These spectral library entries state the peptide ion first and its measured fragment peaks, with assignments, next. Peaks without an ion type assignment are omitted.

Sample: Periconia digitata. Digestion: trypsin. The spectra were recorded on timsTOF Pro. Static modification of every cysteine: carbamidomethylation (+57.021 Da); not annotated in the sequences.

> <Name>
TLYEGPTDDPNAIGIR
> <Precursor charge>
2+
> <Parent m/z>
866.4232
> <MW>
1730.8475
"m/z","Abundance [%]","assignment"
"345.222","4","y3"
"378.200","2","b3"
"458.310","2","y4"
"479.246","2","a4"
"507.241","7","b4"
"546.247","2","b5-H2O"
"564.260","3","b5"
"740.435","9","y7"
"762.353","1","b7"
"855.459","5","y8"
"857.418","4","parent-H2O^2+"
"877.385","1","b8"
"970.507","2","y9"
"992.419","3","b9"
"1071.538","1","y10"
"1168.578","12","y11"
"1225.610","19","y12"
"1354.659","12","y13"
"1517.712","34","y14"
"1731.839","100","parent"
END
How sure: 0.99

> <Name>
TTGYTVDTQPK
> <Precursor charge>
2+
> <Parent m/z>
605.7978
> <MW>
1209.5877
"m/z","Abundance [%]","assignment"
"286.144","5","y5-NH3^2+"
"316.148","2","internal-TVD"
"364.182","3","internal-YTV"
"405.172","3","b4-H2O"
"473.268","3","y4"
"495.746","12","y9-H2O^2+"
"506.216","3","b5-H2O"
"588.291","17","y5"
"596.780","14","parent-H2O^2+"
"687.361","36","y6"
"771.386","4","y7-NH3"
"788.413","56","y7"
"949.410","4","b9-H2O"
"951.466","10","y8"
"991.483","4","y9-NH3"
"1008.496","100","y9"
"1109.551","10","y10"
END
How sure: 0.99

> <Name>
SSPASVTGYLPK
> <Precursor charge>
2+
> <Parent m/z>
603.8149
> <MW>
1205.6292
"m/z","Abundance [%]","assignment"
"435.221","6","internal-TGYL"
"577.334","5","y5"
"678.379","14","y6"
"777.446","8","y7"
"850.395","4","b9"
"864.478","46","y8"
"935.519","18","y9"
"1015.558","17","y10-NH3"
"1032.576","100","y10"
"1119.603","6","y11"
END
How sure: 0.99